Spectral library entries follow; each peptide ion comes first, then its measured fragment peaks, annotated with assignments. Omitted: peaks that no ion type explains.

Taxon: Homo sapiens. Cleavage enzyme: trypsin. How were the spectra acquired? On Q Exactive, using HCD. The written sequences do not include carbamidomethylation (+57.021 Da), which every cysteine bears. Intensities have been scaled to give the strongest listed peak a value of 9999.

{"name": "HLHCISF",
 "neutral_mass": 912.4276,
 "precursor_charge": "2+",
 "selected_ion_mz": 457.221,
 "data": [[86.097, 9999, "immonium L/I"], [110.071, 3962, "immonium H"], [120.081, 4511, "immonium F"], [133.043, 3437, "immonium C(cam)"], [166.086, 5024, "y1"], [173.128, 496, "int(IS-CO)"], [201.122, 728, "int(IS)"], [223.154, 752, "a2"], [235.107, 535, "y2-H2O"], [251.150, 2912, "b2"], [253.118, 3010, "y2"], [274.622, 5673, "b4^2+"], [298.095, 1241, "int(HC)"], [331.166, 409, "b5^2+"], [365.676, 1257, "b6-H2O^2+"], [370.198, 5161, "b3-H2O"], [374.679, 945, "b6^2+"], [388.208, 1902, "b3"], [411.177, 820, "int(LHC)"], [520.241, 587, "a4"], [548.238, 2795, "b4"], [633.323, 368, "a5"], [661.315, 359, "b5"]]}
Est. probability: 0.90